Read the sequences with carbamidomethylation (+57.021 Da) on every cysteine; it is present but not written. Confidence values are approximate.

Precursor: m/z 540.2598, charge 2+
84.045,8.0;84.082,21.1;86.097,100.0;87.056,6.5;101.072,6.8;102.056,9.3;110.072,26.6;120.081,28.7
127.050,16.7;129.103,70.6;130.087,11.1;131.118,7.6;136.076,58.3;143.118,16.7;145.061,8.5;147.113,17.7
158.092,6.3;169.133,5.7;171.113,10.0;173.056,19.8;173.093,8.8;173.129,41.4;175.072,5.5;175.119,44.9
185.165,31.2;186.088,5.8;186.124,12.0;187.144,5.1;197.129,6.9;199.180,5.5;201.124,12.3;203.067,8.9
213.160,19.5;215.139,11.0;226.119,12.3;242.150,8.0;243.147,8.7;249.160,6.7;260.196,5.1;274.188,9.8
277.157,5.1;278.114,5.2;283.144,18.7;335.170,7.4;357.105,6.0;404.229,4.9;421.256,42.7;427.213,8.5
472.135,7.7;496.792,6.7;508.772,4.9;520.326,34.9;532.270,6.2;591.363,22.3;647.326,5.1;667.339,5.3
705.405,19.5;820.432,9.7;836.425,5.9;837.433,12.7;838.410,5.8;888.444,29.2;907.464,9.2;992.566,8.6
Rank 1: GDSDNAVFVR, probability 99%
PTMs: none; Molecular formula: C45H70N14O17; Calculated monoisotopic mass: 1078.5043 Da; Error: +0.7 ppm; Explained intensity: 28%; Bond coverage: 8 of 9; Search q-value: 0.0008; Source protein: Uncharacterized protein (Esi_0417_0002, D7G0Q4); Position in protein: 145-154; Protein's organism: Ectocarpus siliculosus; Cleavage: one end was not made by the enzyme; Residues the ladder does not order: G1-D2
Peak assignments: 175.119 -> y1+, 421.256 -> y3+, 520.326 -> y4+, 120.081 -> imm(F), 591.363 -> y5+, 173.056 -> b2+, 705.405 -> y6+, 274.188 -> y2+, 820.432 -> y7+, 907.464 -> y8+, 145.061 -> a2+, 472.135 -> b5-NH3+, 87.056 -> imm(N), 158.092 -> y1-NH3+, 357.105 -> b4-H2O+, 404.229 -> y3-NH3+

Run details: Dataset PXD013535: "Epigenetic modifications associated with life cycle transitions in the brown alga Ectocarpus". Sample from Ectocarpus siliculosus. The sample was digested using trypsin. The spectra come from Q Exactive HF-X, and fragmentation was by HCD.